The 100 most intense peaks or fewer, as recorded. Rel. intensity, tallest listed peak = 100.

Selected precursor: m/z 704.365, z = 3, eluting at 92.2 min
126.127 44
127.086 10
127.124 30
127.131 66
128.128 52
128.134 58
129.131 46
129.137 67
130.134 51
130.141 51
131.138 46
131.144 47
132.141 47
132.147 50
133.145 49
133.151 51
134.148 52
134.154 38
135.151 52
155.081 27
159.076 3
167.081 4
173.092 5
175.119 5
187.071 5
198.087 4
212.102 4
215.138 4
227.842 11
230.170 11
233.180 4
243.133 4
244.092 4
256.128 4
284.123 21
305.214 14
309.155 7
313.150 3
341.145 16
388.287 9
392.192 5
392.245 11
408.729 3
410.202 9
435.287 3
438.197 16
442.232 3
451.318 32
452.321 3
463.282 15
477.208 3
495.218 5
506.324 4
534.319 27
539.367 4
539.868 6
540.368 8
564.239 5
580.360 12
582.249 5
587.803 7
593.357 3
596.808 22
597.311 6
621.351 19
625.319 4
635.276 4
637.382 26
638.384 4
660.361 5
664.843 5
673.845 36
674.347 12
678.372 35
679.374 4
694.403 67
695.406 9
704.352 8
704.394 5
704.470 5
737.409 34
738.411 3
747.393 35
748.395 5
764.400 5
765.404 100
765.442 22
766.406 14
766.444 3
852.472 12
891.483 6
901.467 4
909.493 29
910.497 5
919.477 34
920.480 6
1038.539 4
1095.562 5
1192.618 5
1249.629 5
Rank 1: (tmtpro)-SAASGSPGPGEGSAGGEK(tmtpro)
Certainty: 99%
Other candidates: nothing close
PTMs: a TMTpro tag on the N-terminus and a TMTpro tag on K18; Intensity explained: 92%; Protein match: Transcription intermediary factor 1-beta (TRIM28, Q13263); Observed mass: 2110.073 Da
Labelled peaks: 765.404: b6, 129.137: tag reporter, 694.403: y4, 127.131: tag reporter, 128.134: tag reporter, 135.151: tag reporter, 128.128: tag reporter, 134.148: tag reporter, 130.141: tag reporter, 130.134: tag reporter, 133.151: tag reporter, 132.147: tag reporter, 133.145: tag reporter, 132.141: tag reporter, 131.144: tag reporter, 129.131: tag reporter, 131.138: tag reporter, 126.127: tag reporter, 134.154: tag reporter, 673.845: y12++, 678.372: b5, 747.393: b6-H2O, 919.477: b8, 737.409: a6, 451.318: y1, 127.124: tag reporter, 909.493: y7, 155.081: internal-PG, 534.319: b3, 637.382: y3, 765.442: y5, 596.808: y10++, 284.123: internal-PGE, 621.351: b4, 438.197: internal-PGPGE, 341.145: internal-GPGE, 463.282: b2, 305.214: cleaved tag, 766.406: b6 13C, 852.472: y6, 580.360: y2, 674.347: y12++ 13C, 392.245: b1, 127.086: internal-PG-CO, 695.406: y4 13C, 309.155: internal-PGPG, 587.803: y10-H2O++, 920.480: b8 13C, 597.311: y10++ 13C, 891.483: y7-H2O, 660.361: b5-H2O, 910.497: y7 13C, 495.218: internal-PGPGEG, 664.843: y12-H2O++, 1249.629: y11, 748.395: b6-H2O 13C, 1192.618: y10, 1095.562: y9, 187.071: internal-GE, 901.467: b8-H2O, 679.374: b5 13C, 506.324: a3, 244.092: internal-GEG, 212.102: internal-GPG, 638.384: y3 13C, 1038.539: y8, 625.319: y11++, 593.357: a4, 159.076: internal-AS, 452.321: y1 13C, 766.444: y5 13C, 738.411: a6 13C, 435.287: a2

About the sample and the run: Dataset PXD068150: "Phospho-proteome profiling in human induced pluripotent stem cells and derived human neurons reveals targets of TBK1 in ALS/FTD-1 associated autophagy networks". Sample source (organism): Homo sapiens. Conditions of this sample: method: TMTpro 18-plex, Orbitrap HCD MS2. Protease for the digest: trypsin. Fragment ions were generated by HCD.